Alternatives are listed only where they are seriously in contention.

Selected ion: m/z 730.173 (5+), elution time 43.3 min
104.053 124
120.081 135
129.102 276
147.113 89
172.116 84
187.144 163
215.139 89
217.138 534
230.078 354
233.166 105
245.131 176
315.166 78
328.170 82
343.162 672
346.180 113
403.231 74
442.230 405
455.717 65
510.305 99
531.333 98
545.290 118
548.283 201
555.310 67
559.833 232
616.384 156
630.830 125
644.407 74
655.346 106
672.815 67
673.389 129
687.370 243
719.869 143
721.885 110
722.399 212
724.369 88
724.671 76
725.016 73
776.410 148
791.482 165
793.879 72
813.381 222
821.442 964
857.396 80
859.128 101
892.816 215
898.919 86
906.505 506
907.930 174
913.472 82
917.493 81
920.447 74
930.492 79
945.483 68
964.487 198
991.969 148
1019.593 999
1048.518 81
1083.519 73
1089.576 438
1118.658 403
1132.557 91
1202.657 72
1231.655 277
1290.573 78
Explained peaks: 120.081 -> immonium F; 455.717 -> b8++; 548.283 -> y4; 655.346 -> y10++; 719.869 -> y11++; 776.410 -> y12++; 813.381 -> b7; 857.396 -> b14++; 898.919 -> b15-H2O++; 907.930 -> b15++; 920.447 -> y7; 945.483 -> y23+++; 991.969 -> b17++; 1048.518 -> b18++; 1083.519 -> y8
Best hit: TVRPEDDPFVEHYQTPAILEILYKEDPEFR, probability 90%
Modifications: none
Chemical formula: C167H248N40O52
Theoretical neutral mass: 3645.7991 Da
Taxon: Methanococcus maripaludis
Precursor neutral mass: 3645.829 Da
Order not fixed by the main ion series: T1-D7, F9-Q14, P16-A17, K24-D26, P27-R30
Another precursor seems to contribute: MITIPEVEKSSDFIKIPIDHFFSVK [z=4] - 147.113 -> y1; 245.131 -> b2; 346.180 -> b3; 913.472 -> b8; 1089.576 -> y9; 1202.657 -> y10

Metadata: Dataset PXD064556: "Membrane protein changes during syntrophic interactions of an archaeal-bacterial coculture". Species listed for the study: Nitratidesulfovibrio vulgaris str. Hildenborough and Methanococcus maripaludis S2. Recorded for this sample: treatment: monoculture; material: whole cells; medium: CCMA medium, anaerobic, 37 °C; time: stationary phase. Proteolytic enzyme: trypsin. Run on Orbitrap Exploris 480, fragmented with HCD.